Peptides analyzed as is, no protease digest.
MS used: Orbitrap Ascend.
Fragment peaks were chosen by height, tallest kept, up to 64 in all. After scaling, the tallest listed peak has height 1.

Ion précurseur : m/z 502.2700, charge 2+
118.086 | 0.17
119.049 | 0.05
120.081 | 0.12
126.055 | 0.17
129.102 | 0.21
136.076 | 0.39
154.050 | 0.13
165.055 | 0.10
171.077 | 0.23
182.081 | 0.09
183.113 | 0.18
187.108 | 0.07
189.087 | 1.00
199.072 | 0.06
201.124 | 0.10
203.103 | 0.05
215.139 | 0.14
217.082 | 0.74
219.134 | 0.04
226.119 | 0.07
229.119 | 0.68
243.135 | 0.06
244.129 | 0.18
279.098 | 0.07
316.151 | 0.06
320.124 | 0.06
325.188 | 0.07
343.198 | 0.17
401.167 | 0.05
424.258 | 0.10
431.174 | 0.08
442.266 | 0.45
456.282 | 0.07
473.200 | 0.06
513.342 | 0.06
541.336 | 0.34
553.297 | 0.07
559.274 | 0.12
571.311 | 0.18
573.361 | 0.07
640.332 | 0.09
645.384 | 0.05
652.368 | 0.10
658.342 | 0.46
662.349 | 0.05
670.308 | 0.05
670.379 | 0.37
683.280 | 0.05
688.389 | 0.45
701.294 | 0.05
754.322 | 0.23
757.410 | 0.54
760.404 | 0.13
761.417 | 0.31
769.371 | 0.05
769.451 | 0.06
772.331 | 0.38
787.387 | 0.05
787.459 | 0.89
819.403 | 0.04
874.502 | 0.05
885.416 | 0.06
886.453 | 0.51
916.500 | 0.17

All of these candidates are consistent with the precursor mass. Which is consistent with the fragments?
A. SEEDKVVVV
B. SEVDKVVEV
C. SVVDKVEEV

B.

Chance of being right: 0.99
Interpreted peaks: [(189.087, "a2"), (787.459, "y7"), (217.082, "b2"), (229.119, "y2-H2O"), (757.410, "b7"), (886.453, "b8"), (658.342, "b6"), (688.389, "y6"), (442.266, "internal VDKV"), (670.379, "y6-H2O"), (244.129, "internal DK"), (343.198, "internal VDK"), (118.086, "y1"), (916.500, "y8"), (559.274, "b5"), (640.332, "b6-H2O"), (431.174, "b4"), (456.282, "internal KVVE"), (573.361, "y5"), (316.151, "b3"), (199.072, "b2-H2O"), (769.451, "y7-H2O")]